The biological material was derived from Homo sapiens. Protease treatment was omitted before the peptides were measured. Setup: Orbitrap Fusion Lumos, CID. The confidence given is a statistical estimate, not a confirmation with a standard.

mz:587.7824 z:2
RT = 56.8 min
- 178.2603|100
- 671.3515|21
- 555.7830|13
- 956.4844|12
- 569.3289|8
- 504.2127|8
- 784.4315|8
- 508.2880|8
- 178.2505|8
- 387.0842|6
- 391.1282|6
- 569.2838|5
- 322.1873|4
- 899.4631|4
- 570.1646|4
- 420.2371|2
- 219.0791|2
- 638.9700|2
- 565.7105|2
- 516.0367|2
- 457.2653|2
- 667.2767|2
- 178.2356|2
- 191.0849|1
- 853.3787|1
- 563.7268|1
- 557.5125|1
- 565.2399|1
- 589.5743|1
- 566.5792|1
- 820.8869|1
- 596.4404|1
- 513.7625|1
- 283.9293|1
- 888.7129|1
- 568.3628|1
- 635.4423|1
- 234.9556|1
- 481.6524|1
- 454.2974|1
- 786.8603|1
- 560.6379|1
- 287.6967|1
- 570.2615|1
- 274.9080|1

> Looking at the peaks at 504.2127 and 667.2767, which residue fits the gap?
The spacing comes out at 163.0640. That corresponds to tyrosine (Y), residue mass 163.0633.

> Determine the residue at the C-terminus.
That is arginine (R).

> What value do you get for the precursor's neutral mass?
M = (m/z − 1.00728) × 2 = 1173.550 Da.

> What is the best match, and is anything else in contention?
M(ox)AGDIYSVFR - very high, 99%

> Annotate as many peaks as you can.
322.1873 (y2); 508.2880 (y4); 671.3515 (y5); 784.4315 (y6); 899.4631 (y7); 956.4844 (y8); 219.0791 (b2); 391.1282 (b4); 504.2127 (b5); 667.2767 (b6); 853.3787 (b8); 191.0849 (a2); 555.7830 (precursor-CH4SO^2)

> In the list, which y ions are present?
y2, y4, y5, y6, y7 and y8.

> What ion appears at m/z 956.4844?
That's y8 at m/z 956.4844, in other words the last 8 residues (GDIYSVFR), charge 1+.